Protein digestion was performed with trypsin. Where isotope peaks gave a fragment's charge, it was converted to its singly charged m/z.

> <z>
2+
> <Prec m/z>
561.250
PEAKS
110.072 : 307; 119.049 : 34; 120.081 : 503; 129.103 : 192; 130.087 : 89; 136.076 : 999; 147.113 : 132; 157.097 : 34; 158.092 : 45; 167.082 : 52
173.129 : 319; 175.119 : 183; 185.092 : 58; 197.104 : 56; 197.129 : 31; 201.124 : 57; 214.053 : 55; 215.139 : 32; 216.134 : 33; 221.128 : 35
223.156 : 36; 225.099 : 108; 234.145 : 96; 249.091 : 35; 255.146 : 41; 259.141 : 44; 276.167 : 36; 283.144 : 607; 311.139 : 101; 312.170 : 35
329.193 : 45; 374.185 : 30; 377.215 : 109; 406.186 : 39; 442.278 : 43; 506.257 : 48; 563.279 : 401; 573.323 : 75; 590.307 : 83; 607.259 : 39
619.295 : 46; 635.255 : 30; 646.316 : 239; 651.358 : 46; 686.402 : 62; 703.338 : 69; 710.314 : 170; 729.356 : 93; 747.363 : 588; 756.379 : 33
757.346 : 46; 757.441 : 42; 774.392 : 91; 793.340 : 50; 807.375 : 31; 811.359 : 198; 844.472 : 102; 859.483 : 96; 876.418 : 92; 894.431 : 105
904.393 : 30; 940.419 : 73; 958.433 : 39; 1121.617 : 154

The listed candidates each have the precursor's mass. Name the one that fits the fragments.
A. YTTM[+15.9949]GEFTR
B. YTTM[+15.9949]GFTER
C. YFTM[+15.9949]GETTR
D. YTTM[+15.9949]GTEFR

YFTM[+15.9949]GETTR, candidate C.

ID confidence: 0.99
Assignments:
- imm(F), 120.081
- imm(Y), 136.076
- y1-17, 158.092
- y1, 175.119
- int(TM[+15.9949]), 249.091
- y2-17, 259.141
- y2, 276.167
- a2, 283.144
- b2, 311.139
- y7-64^2, 374.185
- y3, 377.215
- y7^2, 406.186
- y4, 506.257
- y5, 563.279
- y6-64, 646.316
- y6, 710.314
- y7-64, 747.363
- y7, 811.359
- y8-64, 894.431
- y8-18, 940.419
- y8, 958.433